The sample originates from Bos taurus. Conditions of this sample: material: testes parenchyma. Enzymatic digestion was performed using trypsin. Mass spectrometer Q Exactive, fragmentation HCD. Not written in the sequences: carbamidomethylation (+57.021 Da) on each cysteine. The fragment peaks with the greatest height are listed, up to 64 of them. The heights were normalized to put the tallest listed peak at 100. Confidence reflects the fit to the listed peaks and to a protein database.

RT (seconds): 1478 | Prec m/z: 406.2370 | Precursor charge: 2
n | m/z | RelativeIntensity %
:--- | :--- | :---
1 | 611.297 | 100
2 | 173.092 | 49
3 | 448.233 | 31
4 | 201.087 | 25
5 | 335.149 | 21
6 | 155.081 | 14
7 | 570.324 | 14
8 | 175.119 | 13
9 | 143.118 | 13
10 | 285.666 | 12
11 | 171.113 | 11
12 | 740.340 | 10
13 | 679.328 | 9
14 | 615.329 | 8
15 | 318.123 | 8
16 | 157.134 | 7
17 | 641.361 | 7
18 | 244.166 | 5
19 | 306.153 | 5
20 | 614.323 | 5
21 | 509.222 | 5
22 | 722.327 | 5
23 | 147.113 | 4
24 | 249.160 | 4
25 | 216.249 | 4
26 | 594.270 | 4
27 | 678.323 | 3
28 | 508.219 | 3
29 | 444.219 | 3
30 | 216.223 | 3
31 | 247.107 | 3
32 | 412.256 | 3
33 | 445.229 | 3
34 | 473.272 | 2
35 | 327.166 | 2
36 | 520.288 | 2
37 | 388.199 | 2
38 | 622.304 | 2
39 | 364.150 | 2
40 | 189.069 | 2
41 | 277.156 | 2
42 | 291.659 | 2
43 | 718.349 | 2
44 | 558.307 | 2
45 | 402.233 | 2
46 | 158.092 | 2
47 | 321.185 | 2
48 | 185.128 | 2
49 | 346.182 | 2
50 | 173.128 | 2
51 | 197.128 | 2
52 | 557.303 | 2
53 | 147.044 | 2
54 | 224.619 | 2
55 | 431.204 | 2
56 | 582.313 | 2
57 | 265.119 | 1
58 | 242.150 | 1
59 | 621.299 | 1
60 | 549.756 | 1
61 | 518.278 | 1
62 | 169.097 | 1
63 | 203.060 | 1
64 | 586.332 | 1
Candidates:
1. GLAPASAPK (almost certain)
Backbone bonds with an ion: 6 of 8 | Protein match: Tyrosine-protein kinase receptor TYRO3 (TYRO3, A0A3Q1LRR9) | Taxon: Bos taurus | Measured neutral mass: 810.459 Da | Order not fixed by the main ion series: G1-L2, S6-A7
Labelled peaks:
* 147.113 = y1 +K
* 244.166 = y2 +P
* 402.233 = y4 +SA
* 473.272 = y5 +A
* 570.324 = y6 +P
* 285.666 = y6^2
* 641.361 = y7 +A
* 321.185 = y7^2
* 171.113 = b2 +GL
* 242.150 = b3 +A
* 143.118 = a2